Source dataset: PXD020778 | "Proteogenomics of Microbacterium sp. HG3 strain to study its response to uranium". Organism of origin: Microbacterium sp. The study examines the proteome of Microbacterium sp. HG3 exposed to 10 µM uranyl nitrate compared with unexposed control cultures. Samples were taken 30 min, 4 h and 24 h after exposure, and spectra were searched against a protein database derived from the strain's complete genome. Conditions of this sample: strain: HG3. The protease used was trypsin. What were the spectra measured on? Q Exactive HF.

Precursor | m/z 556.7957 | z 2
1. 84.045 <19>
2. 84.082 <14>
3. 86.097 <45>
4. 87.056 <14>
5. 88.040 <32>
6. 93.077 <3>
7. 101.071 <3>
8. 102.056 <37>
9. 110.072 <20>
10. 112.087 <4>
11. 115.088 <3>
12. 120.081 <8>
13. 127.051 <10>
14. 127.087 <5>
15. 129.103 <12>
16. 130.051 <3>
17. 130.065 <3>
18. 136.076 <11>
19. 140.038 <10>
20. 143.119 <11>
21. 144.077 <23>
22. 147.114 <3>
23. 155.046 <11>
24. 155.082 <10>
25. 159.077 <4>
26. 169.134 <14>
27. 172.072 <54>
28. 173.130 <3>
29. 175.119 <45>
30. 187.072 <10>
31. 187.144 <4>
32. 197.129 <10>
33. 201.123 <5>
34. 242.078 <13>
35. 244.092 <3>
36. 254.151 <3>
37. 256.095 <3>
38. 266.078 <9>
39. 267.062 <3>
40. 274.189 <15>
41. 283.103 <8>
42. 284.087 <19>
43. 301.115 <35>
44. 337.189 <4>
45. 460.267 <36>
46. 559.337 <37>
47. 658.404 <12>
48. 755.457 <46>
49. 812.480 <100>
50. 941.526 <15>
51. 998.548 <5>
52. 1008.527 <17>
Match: NGEGPVVWVR (almost certain)
Molecular formula: C50H77N15O14
Theoretical neutral mass: 1111.5774 Da
Share of listed intensity explained: 70%
Bonds covered: 9 of 9
Peaks accounted for: imm(E-H2O) at 84.05; a1 at 87.06; imm(E) at 102.06; imm(R-NH3) at 112.09; internal-GP-CO at 127.09; a2 at 144.08; b2-NH3 at 155.05; internal-GP at 155.08; internal-GE-CO at 159.08; internal-PV-CO at 169.13; b2 at 172.07; y1 at 175.12; internal-GE at 187.07; internal-PV at 197.13; internal-GEG at 244.09; internal-GPV at 254.15; y2 at 274.19; b3-H2O at 283.10; b3-NH3 at 284.09; b3 at 301.12; y3 at 460.27; y4 at 559.34; y5 at 658.40; y6 at 755.46; y7 at 812.48; y8 at 941.53; y9 at 998.55